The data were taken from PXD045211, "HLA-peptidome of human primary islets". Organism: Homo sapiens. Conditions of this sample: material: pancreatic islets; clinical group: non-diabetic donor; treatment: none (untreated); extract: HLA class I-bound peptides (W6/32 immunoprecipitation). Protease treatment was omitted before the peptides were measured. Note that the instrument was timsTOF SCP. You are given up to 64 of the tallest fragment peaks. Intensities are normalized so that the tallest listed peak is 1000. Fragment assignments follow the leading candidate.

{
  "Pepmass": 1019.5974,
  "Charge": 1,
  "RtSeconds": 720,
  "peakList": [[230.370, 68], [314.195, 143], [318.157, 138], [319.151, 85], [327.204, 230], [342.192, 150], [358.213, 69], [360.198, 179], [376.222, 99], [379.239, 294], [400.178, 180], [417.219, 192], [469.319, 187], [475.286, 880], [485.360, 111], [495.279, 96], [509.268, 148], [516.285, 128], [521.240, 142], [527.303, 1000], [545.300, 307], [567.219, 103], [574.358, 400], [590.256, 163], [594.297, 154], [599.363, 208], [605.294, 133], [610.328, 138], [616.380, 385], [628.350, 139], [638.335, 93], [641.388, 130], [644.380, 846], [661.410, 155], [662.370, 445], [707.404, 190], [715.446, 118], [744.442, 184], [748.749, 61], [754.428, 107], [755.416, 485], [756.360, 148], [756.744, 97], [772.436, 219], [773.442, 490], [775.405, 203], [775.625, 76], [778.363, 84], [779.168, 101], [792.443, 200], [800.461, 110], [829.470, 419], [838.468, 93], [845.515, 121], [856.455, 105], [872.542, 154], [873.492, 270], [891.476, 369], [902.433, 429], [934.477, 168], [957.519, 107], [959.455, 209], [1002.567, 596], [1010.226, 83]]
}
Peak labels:
- y3, 376.222
- y4, 475.286
- y5, 574.358
- y6, 661.410
- y7, 792.443
- y8, 891.476
- b5, 545.300
- b6, 644.380
- b7, 772.436
- b8, 873.492
- y3-H2O, 358.213
- y7-NH3, 775.405
- b5-H2O, 527.303
- b7-H2O, 754.428
- b7-NH3, 755.416
- b8-NH3, 856.455
- a6, 616.380
- a7, 744.442
- parent-NH3, 1002.567
- int VVQ, 327.204
- int VMSV, 417.219
Proposed sequence: KVMSVVQTK
Confidence: 0.99
Modifications: none | Chemical formula: C44H82N12O13S | Calculated mass: 1018.5845 Da | Precursor error: +5.5 ppm | Share of listed intensity explained: 51% | Backbone bonds with an ion: 8 of 8 | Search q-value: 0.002 | Species: Homo sapiens | Measured neutral mass: 1018.590 Da | Order not fixed by the main ion series: none